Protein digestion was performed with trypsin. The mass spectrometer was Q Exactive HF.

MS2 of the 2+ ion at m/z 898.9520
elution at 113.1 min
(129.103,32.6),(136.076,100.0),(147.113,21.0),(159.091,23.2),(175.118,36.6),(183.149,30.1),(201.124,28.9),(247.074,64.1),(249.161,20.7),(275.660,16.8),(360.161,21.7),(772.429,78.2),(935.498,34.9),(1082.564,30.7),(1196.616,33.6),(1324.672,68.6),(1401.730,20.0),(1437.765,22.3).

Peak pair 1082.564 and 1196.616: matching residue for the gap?
Difference 114.052, in line with asparagine (N) (residue mass 114.043).

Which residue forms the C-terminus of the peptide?
R (arginine).

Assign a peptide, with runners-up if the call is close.
1. MDILGANFYGAVEQIR, probability 99%

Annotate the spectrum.
  175.118 y1
  772.429 y7
  935.498 y8
  1082.564 y9
  1196.616 y10
  1324.672 y12
  1437.765 y13
  247.074 b2
  360.161 b3
  136.076 imm Y

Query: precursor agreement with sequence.
Theoretical m/z = 898.9536, thus error = -1.8 ppm.

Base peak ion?
The ion at m/z 136.076 is imm Y, corresponding to the immonium ion of tyrosine.

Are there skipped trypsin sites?
The peptide contains none.